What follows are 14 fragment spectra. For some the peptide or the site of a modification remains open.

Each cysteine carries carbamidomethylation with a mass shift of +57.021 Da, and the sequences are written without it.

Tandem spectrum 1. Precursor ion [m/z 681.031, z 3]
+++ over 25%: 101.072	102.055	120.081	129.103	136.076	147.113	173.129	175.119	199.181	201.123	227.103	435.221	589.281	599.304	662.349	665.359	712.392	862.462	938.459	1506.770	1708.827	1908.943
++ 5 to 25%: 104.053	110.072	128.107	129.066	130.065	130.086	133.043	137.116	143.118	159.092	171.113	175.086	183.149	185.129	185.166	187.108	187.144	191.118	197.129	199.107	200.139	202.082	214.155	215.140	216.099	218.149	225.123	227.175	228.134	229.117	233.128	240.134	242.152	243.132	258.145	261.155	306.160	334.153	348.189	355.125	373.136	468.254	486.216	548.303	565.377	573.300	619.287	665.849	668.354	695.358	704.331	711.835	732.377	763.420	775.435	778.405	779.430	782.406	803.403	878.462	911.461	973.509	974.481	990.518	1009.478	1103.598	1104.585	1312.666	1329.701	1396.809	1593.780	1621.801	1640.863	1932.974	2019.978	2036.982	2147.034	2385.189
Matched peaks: 147.113 y1 | 261.155 y2 | 348.189 y3 | 435.221 y4 | 548.303 y5 | 662.349 y6 | 775.435 y7 | 862.462 y8 | 990.518 y9 | 1103.598 y10 | 1329.701 y12 | 665.359 y12^2 | 227.175 b2 | 599.304 b5 | 712.392 b6 | 129.103 y1-H2O | 130.086 y1-NH3 | 973.509 y9-NH3 | 1312.666 y12-NH3 | 695.358 b6-NH3 | 199.181 a2 | 355.125 int EEN-H2O | 373.136 int EEN | 101.072 imm(Q) | 102.055 imm(E)
Top hit: IIEENIPELQSLNLSSNK
Assignment confidence: very high, 99%
Runners-up: n/a
Chemical formula: C88H149N23O32 | Bond coverage: 13 of 17 | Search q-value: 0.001

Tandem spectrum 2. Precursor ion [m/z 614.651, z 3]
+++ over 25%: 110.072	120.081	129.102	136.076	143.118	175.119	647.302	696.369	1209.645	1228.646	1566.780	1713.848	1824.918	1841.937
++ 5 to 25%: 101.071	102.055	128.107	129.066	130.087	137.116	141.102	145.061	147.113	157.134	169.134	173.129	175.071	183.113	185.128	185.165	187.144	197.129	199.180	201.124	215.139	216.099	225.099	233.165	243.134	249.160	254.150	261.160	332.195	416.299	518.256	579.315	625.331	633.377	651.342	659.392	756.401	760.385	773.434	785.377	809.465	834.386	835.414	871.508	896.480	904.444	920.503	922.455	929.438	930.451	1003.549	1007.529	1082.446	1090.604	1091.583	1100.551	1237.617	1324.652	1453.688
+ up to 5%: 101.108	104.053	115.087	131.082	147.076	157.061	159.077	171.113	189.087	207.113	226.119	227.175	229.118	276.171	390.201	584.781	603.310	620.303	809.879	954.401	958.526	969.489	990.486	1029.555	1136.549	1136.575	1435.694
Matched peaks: 175.119 y1 | 416.299 y3 | 659.392 y5 | 773.434 y6 | 920.503 y7 | 1007.529 y8 | 1136.575 y9 | 1237.617 y10 | 1324.652 y11 | 1453.688 y12 | 1566.780 y13 | 1713.848 y14 | 276.171 b2 | 835.414 b7 | 922.455 b8 | 756.401 y6-NH3 | 1435.694 y12-H2O | 904.444 b8-H2O | 101.108 a1 | 1841.937 precursor | 390.201 int FLE | 102.055 imm(E) | 120.081 imm(F)
Top hit: KFLESTESFNNELKR
Assignment confidence: very high, 99%
Runners-up: n/a
Chemical formula: C81H128N22O27 | Bond coverage: 12 of 14 | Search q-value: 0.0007

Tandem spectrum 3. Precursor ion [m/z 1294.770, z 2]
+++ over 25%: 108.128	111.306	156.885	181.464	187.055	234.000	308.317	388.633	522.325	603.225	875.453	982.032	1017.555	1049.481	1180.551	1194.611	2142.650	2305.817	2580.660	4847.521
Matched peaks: -
Top hit: unidentified

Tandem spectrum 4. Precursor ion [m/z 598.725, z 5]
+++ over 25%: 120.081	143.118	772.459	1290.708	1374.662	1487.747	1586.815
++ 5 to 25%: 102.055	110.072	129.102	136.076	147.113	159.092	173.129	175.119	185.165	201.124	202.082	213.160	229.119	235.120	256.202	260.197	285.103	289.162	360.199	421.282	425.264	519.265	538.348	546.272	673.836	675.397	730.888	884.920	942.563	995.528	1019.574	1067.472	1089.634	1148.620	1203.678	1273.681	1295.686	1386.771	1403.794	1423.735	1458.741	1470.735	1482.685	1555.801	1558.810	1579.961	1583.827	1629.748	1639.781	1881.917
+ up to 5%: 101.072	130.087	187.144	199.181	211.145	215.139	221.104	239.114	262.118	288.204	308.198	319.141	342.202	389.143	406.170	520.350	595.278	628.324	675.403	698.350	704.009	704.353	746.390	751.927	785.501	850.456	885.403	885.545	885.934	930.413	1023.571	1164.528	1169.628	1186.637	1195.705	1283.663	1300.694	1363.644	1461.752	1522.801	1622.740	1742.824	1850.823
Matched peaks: 175.119 y1 | 288.204 y2 | 425.264 y3 | 538.348 y4 | 675.403 y5 | 772.459 y6 | 885.545 y7 | 942.563 y8 | 1089.634 y9 | 1203.678 y10 | 1290.708 y11 | 1403.794 y12 | 751.927 y13^2 | 285.103 b2 | 930.413 b7 | 1067.472 b8 | 1164.528 b9 | 1374.662 b11 | 1487.747 b12 | 1586.815 b13 | 850.456 b14^2 | 1186.637 y10-NH3 | 1273.681 y11-NH3 | 1386.771 y12-NH3 | 221.104 b2-CH4SO | 1470.735 b12-NH3 | 173.129 int LS-CO | 185.165 int LV-CO | 201.124 int LS | 202.082 int SN | 211.145 int PL | 213.160 int LV | 235.120 int HP | 262.118 int NF | 308.198 int PPL | 319.141 int NFG | 406.170 int SNFG | 421.282 int PPLL | 520.350 int PPLLV | 101.072 imm(Q) | 102.055 imm(E) | 110.072 imm(H) | 120.081 imm(F)
Top hit: M[+15.9949]HEQQFLHPPLLVLSNFGLPHIHLR
Assignment confidence: very high, 98%
Runners-up: n/a
Chemical formula: C139H213N39O33S | Bond coverage: 18 of 24 | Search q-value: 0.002

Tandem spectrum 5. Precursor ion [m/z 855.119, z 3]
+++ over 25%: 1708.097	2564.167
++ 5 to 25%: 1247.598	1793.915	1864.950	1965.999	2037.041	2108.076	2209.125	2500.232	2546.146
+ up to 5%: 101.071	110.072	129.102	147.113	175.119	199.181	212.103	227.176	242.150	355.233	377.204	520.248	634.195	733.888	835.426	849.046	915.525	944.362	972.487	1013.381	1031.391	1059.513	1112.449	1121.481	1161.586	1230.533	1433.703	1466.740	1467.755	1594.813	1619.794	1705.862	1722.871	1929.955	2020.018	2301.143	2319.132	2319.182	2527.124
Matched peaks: 147.113 y1 | 377.204 y3 | 915.525 y9 | 733.888 y15^2 | 1594.813 y16 | 1722.871 y17 | 1793.915 y18 | 1864.950 y19 | 1965.999 y20 | 2037.041 y21 | 2108.076 y22 | 2209.125 y23 | 227.176 b2 | 355.233 b3 | 129.102 y1-H2O | 1705.862 y17-NH3 | 2020.018 y21-NH3 | 2319.182 y24-H2O | 199.181 a2 | 242.150 int AAV | 101.071 imm(Q) | 110.072 imm(H)
Top hit: LLQTAATAAQQGGQATHPTAAVVTEK
Assignment confidence: very high, 99%
Runners-up: n/a
Chemical formula: C109H183N33O38 | Bond coverage: 13 of 25 | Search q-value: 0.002

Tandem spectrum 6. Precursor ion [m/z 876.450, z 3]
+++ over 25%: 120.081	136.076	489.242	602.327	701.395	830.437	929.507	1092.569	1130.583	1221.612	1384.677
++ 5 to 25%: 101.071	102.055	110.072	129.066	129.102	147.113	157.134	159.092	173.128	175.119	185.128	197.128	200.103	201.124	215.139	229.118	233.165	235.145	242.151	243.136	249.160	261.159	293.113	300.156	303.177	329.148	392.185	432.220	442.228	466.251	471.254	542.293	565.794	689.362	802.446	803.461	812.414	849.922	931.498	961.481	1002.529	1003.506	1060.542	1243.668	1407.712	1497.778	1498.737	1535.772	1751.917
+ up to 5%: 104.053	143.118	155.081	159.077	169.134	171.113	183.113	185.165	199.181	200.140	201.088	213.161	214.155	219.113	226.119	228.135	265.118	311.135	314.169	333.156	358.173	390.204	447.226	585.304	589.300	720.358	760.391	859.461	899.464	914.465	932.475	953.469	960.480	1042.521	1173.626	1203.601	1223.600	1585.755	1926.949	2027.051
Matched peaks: 175.119 y1 | 303.177 y2 | 432.220 y3 | 489.242 y4 | 602.327 y5 | 701.395 y6 | 830.437 y7 | 929.507 y8 | 1092.569 y9 | 1221.612 y10 | 1384.677 y11 | 358.173 b3 | 471.254 b4 | 542.293 b5 | 689.362 b6 | 802.446 b7 | 466.251 b8^2 | 1002.529 b9 | 1130.583 b10 | 565.794 b10^2 | 1243.668 b11 | 1535.772 b13 | 849.922 b14^2 | 899.464 b15^2 | 1926.949 b16 | 585.304 y5-NH3 | 1203.601 y10-H2O | 961.481 y16-NH3^2 | 226.119 b2-NH3 | 914.465 b8-NH3 | 143.118 int LG-CO | 157.134 int LA-CO | 171.113 int LG | 185.128 int LA | 185.165 int VL-CO | 200.103 int AQ | 201.088 int EA | 201.124 int DL-CO | 213.161 int VL | 214.155 int QI-CO | 215.139 int LE-CO | 219.113 int AF | 229.118 int DL | 233.165 int FL-CO | 242.151 int QI | 243.136 int LE | 261.159 int FL | 265.118 int YE-CO | 293.113 int YE | 300.156 int DLA | 311.135 int EAQ-H2O | 314.169 int LEA | 329.148 int EAQ | 390.204 int FLE | 392.185 int EYV | 442.228 int LEAQ | 447.226 int DLAF | 101.071 imm(Q) | 102.055 imm(E) | 120.081 imm(F) | 136.076 imm(Y)
Top hit: NKDLAFLEAQIYEYVEVLGEQR
Assignment confidence: very high, 98%
Runners-up: n/a
Chemical formula: C119H183N29O38 | Bond coverage: 19 of 21 | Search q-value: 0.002

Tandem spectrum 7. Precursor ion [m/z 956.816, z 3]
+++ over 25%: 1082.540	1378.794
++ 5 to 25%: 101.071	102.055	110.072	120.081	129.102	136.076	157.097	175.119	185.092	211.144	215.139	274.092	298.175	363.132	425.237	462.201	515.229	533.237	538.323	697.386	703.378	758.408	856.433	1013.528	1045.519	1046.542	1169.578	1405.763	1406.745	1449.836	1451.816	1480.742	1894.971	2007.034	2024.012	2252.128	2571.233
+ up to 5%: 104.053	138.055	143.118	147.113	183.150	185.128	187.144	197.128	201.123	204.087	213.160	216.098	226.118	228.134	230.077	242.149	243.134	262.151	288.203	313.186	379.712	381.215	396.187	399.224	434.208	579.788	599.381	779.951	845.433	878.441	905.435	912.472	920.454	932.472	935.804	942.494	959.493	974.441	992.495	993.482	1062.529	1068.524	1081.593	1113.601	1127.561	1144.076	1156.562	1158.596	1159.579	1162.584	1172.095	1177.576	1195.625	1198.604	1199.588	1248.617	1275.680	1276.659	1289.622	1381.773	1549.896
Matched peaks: 175.119 y1 | 1082.540 y9 | 1195.625 y10 | 1405.763 y12 | 703.378 y12^2 | 912.472 y16^2 | 1894.971 y17 | 2024.012 y18 | 2252.128 y20 | 2571.233 y23 | 185.092 b2 | 298.175 b3 | 399.224 b4 | 974.441 b9 | 1289.622 b12 | 1068.524 b20^2 | 2007.034 y18-NH3 | 381.215 b4-H2O | 1159.579 b22-H2O^2 | 157.097 a2 | 102.055 imm(E) | 104.053 imm(M) | 110.072 imm(H)
Top hit: SPITM[+15.9949]AEVEALMSSPLLPHDVTNLMR
Assignment confidence: very high, 98%
Runners-up: n/a
Chemical formula: C123H206N32O40S3 | Bond coverage: 13 of 25 | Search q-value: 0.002

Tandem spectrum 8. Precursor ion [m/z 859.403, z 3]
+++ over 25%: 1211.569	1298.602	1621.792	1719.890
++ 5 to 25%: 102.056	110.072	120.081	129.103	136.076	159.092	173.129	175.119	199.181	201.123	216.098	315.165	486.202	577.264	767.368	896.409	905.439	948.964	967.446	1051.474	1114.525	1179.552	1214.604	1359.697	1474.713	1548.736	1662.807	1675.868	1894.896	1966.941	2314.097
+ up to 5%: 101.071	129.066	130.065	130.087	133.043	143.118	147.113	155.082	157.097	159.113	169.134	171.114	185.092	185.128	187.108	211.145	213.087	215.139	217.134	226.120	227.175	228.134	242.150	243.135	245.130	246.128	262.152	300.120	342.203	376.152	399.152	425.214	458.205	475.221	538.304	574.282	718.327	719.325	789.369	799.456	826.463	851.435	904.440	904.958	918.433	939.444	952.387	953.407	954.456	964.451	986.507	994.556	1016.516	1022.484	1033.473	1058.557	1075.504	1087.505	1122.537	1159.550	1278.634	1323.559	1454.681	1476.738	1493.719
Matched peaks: 175.119 y1 | 262.152 y2 | 425.214 y3 | 538.304 y4 | 767.368 y6 | 896.409 y7 | 967.446 y8 | 1114.525 y9 | 1211.569 y10 | 1298.602 y11 | 1454.681 y13 | 216.098 b2 | 315.165 b3 | 577.264 b5 | 1051.474 b9 | 1179.552 b11 | 475.221 y8-H2O^2 | 719.325 y13-NH3^2 | 1033.473 b9-H2O | 1662.807 b16-H2O | 228.134 int VAG | 376.152 int PDY | 102.056 imm(E) | 120.081 imm(F) | 136.076 imm(Y)
Top hit: TNVFDPDYVAGVSPFAENDIYSR
Assignment confidence: very high, 99%
Runners-up: n/a
Chemical formula: C116H166N28O39 | Bond coverage: 16 of 22 | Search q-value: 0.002

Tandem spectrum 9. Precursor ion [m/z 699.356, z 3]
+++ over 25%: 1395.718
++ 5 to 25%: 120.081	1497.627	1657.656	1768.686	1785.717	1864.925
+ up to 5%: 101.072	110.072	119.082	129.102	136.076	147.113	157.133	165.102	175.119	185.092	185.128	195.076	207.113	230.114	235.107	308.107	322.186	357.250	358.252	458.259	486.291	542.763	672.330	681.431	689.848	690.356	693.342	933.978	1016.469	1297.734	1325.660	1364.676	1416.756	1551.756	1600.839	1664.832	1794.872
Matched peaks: 147.113 y1 | 1416.756 y13 | 1600.839 y15 | 235.107 b2 | 129.102 y1-H2O | 207.113 a2 | 693.342 precursor-H2O^3 | 110.072 imm(H) | 120.081 imm(F)
Top hit: SFSSSPSPSPTPSPHKPLMK
Assignment confidence: low, 55%
Runners-up: RAGAGCPERLWMPRPWR [very low, 15%]

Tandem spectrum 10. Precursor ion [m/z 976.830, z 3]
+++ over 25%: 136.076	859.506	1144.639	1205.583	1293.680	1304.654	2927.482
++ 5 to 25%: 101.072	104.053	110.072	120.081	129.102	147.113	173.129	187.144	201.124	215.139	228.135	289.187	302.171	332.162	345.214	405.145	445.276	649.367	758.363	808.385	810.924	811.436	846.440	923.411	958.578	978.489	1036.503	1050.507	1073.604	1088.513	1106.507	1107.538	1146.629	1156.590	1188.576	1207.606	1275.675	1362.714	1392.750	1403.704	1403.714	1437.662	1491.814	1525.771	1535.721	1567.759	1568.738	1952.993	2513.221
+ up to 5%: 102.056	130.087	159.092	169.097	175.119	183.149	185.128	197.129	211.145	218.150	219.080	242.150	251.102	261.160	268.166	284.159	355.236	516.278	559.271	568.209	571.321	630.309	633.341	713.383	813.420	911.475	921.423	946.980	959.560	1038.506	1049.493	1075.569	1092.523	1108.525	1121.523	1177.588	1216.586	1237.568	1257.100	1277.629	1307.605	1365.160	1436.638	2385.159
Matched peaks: 147.113 y1 | 218.150 y2 | 289.187 y3 | 445.276 y5 | 649.367 y7 | 859.506 y9 | 958.578 y10 | 1073.604 y11 | 1144.639 y12 | 1275.675 y13 | 1362.714 y14 | 1525.771 y15 | 215.139 b2 | 559.271 b5 | 630.309 b6 | 758.363 b7 | 921.423 b8 | 1049.493 b9 | 1106.507 b10 | 1205.583 b11 | 1304.654 b12 | 1403.714 b13 | 129.102 y1-H2O | 130.087 y1-NH3 | 201.124 y2-NH3 | 197.129 b2-H2O | 1088.513 b10-H2O | 187.144 a2 | 1177.588 a11 | 183.149 int PL-CO | 211.145 int PL | 219.080 int SM | 228.135 int GVA | 242.150 int VAA | 251.102 int YS | 268.166 int PLG | 355.236 int GVVV | 405.145 int SMAD | 571.321 int PLGFGV | 101.072 imm(Q) | 102.056 imm(E) | 104.053 imm(M) | 120.081 imm(F) | 136.076 imm(Y)
Top hit: ITENTAQYQGVVVYSMADVPLGFGVAAK
Assignment confidence: very high, 99%
Runners-up: n/a
Chemical formula: C132H206N32O41S | Bond coverage: 21 of 27 | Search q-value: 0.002

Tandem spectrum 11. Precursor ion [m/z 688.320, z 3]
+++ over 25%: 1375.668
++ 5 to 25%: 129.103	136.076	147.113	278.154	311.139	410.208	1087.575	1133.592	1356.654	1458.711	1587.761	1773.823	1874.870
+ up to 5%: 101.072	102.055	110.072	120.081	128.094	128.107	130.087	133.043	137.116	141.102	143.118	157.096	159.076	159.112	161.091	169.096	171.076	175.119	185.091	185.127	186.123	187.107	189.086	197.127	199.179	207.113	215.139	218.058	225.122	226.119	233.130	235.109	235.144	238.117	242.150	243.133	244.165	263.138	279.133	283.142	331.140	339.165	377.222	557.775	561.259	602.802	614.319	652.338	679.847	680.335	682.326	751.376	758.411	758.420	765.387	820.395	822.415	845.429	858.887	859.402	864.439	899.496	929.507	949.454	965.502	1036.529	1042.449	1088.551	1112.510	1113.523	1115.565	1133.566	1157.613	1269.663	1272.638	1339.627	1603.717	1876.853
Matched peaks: 175.119 y1 | 929.507 y8 | 1157.613 y10 | 1272.638 y11 | 1458.711 y13 | 1587.761 y14 | 1773.823 y16 | 1874.870 y17 | 189.086 b2 | 1603.717 b16 | 171.076 b2-H2O | 161.091 a2 | 682.326 precursor-H2O^3 | 102.055 imm(E)
Top hit: STTGEEGEDVEPSLTAERR
Assignment confidence: moderate, 65%
Runners-up: n/a

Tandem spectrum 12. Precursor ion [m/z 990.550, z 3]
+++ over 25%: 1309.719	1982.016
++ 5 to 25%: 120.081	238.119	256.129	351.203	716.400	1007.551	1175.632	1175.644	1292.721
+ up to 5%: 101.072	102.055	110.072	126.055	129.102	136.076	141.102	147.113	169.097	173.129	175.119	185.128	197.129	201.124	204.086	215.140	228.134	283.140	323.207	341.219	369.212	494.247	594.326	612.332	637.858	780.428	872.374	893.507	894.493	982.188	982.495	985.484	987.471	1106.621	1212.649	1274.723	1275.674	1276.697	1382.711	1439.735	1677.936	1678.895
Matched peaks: 147.113 y1 | 716.400 y6 | 1309.719 y12 | 1677.936 y16 | 197.129 b2 | 612.332 b6 | 780.428 b8 | 893.507 b9 | 1007.551 b10 | 1106.621 b11 | 1292.721 b13 | 129.102 y1-H2O | 594.326 b6-H2O | 1175.644 b12-H2O | 1274.723 b13-H2O | 141.102 int PA-CO | 169.097 int PA | 173.129 int SL-CO | 185.128 int AI | 201.124 int SL | 228.134 int IN | 238.119 int PAS-H2O | 256.129 int PAS | 369.212 int PASL | 101.072 imm(Q) | 102.055 imm(E)
Top hit: VPVSQTPAINVSVPASLPPATQVPMEVLK
Assignment confidence: high, 90%
Runners-up: n/a
Chemical formula: C134H225N33O40S | Bond coverage: 10 of 28 | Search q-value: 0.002

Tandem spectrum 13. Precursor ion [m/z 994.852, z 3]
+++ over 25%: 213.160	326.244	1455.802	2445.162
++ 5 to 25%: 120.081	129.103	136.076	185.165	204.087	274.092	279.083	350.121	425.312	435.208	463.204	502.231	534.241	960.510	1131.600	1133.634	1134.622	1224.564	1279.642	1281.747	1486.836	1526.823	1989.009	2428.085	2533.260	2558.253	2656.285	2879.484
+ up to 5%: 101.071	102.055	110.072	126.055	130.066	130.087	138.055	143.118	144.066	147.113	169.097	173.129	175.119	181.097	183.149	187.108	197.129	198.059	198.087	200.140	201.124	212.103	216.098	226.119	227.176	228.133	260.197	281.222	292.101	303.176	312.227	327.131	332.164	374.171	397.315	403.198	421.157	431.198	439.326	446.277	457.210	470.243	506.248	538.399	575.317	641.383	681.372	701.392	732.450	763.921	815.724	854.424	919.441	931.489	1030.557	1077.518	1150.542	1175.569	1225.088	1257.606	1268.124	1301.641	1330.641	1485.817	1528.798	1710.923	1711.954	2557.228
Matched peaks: 147.113 y1 | 260.197 y2 | 446.277 y3 | 575.317 y4 | 641.383 y10^2 | 2445.162 y20 | 2558.253 y21 | 213.160 b2 | 326.244 b3 | 425.312 b4 | 538.399 b5 | 129.103 y1-H2O | 130.087 y1-NH3 | 185.165 a2 | 397.315 a4 | 212.103 int PN | 227.176 int LL | 327.131 int PND | 439.326 int LLVL | 102.055 imm(E) | 136.076 imm(Y)
Top hit: VLLVLPNDDEYAEDDPNRILIEWLK
Assignment confidence: high, 90%
Runners-up: n/a
Chemical formula: C136H212N32O43 | Bond coverage: 9 of 24 | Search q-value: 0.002

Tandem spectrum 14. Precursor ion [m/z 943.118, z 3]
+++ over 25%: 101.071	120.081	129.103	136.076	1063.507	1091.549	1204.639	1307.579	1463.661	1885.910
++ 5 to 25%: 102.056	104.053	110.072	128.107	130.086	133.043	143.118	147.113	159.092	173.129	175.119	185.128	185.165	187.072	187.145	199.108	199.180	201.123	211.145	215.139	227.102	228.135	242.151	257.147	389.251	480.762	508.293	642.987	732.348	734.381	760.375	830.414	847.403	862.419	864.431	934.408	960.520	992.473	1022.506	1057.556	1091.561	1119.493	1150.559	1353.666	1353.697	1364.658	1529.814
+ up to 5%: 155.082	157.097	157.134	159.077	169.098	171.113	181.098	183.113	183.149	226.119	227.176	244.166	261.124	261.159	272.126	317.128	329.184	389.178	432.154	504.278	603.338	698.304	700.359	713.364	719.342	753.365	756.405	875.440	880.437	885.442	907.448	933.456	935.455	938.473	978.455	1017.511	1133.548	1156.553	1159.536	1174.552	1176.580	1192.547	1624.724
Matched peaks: 147.113 y1 | 389.251 y4 | 504.278 y5 | 603.338 y6 | 734.381 y7 | 992.473 y9 | 1063.507 y10 | 1192.547 y11 | 1307.579 y12 | 1463.661 y14 | 732.348 y14^2 | 934.408 y17^2 | 171.113 b2 | 228.135 b3 | 329.184 b4 | 700.359 b7 | 960.520 b9 | 480.762 b9^2 | 1091.561 b10 | 1204.639 b11 | 1364.658 b12 | 129.103 y1-H2O | 130.086 y1-NH3 | 1174.552 y11-H2O | 830.414 b8-NH3 | 143.118 a2 | 272.126 int GVD | 317.128 int CGV | 432.154 int CGVD | 101.071 imm(Q) | 102.056 imm(E) | 104.053 imm(M) | 120.081 imm(F) | 133.043 imm(C(cam))
Top hit: LGGTKQDFLMLCGVDEAEEMVDGGKK
Assignment confidence: very high, 99%
Runners-up: n/a
Chemical formula: C119H195N31O42S3 | Bond coverage: 17 of 25 | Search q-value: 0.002

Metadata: The sample originates from Gallus gallus. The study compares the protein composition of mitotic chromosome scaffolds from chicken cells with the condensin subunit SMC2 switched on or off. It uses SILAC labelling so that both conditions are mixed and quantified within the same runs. Digested with trypsin. The mass spectrometer used for acquisition was LTQ Orbitrap Velos.